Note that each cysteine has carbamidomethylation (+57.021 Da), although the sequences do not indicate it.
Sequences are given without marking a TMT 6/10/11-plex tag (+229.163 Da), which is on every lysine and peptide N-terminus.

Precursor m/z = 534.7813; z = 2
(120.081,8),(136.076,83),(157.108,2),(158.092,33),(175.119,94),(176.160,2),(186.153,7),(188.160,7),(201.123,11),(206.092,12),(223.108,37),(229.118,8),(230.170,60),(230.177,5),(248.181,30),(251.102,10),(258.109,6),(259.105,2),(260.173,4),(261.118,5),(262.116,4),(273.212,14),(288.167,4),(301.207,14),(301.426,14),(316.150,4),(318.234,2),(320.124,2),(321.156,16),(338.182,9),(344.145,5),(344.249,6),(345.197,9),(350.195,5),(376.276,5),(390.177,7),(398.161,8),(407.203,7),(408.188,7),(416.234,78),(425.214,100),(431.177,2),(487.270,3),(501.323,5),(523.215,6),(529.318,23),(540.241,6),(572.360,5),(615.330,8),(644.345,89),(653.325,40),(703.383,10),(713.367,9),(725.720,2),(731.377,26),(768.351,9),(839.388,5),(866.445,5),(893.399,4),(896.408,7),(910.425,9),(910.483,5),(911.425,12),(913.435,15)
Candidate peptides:
- ADIDSYR [confident]
Share of listed intensity explained: 78% | Taxon: Mus musculus
Fragment assignments: 136.076 is imm Y, 157.108 is y1-H2O, 158.092 is y1-NH3, 175.119 is y1, 201.123 is internal DI-CO, 223.108 is internal SY-CO, 229.118 is internal DI, 230.170 is whole tag, 251.102 is internal SY, 273.212 is a1, 301.207 is b1, 316.150 is internal IDS, 321.156 is y2-NH3, 338.182 is y2, 344.145 is internal DID, 407.203 is y3-H2O, 408.188 is y3-NH3, 416.234 is b2, 425.214 is y3, 431.177 is internal DIDS, 501.323 is a3, 523.215 is y4-NH3, 529.318 is b3, 540.241 is y4, 644.345 is b4, 653.325 is y5, 703.383 is a5, 713.367 is b5-H2O, 731.377 is b5, 768.351 is y6

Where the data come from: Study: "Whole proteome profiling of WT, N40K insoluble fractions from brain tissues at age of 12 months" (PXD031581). Material from Mus musculus was analysed. Recorded for this sample: run type: fraction series; material: hippocampus; time: 12 months of age; extract: RIPA-insoluble fraction (8 M urea, 2% SDS); tmt mix: wild type and N40K transgenic; fraction: 25. Protein digestion was performed with trypsin. Mass spectrometer: Q Exactive HF. Fragmentation method: HCD.